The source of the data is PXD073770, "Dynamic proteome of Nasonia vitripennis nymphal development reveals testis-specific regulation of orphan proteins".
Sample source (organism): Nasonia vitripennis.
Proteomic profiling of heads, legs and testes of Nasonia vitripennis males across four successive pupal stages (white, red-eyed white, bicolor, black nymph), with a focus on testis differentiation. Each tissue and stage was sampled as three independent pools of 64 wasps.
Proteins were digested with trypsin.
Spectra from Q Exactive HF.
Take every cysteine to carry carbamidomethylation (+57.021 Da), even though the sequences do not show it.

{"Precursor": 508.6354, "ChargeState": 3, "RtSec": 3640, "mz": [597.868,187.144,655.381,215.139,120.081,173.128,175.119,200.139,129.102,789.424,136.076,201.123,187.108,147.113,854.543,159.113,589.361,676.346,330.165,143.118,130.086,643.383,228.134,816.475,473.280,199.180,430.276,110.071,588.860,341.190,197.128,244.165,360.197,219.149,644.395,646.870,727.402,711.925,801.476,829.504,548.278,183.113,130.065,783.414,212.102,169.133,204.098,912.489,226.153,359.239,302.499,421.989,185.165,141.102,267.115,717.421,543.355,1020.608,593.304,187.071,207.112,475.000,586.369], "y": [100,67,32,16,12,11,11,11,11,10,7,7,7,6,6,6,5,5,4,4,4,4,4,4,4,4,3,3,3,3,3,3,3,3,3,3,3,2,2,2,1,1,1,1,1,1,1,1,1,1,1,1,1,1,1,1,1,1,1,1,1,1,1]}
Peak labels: [(175.119, "y1"), (359.239, "y3"), (430.276, "y4"), (543.355, "y5"), (854.543, "y8"), (597.868, "y11^2"), (655.381, "y12^2"), (711.925, "y13^2"), (215.139, "b2"), (330.165, "b3"), (588.860, "y11-18^2"), (589.361, "y11-17^2"), (646.870, "y12-17^2"), (197.128, "b2-18"), (187.144, "a2"), (341.190, "int. PSR")]
Leading candidate: TLDPSRPITIALAR
Confidence: 0.99
Mods: none | Elemental formula: C67H118N20O20 | Calculated mass: 1522.8831 Da | Error: +0.8 ppm | Bond coverage: 8 of 13 | Observed mass: 1522.884 Da | Stretches of unproven order: P4-R6, P7-T9, L12-A13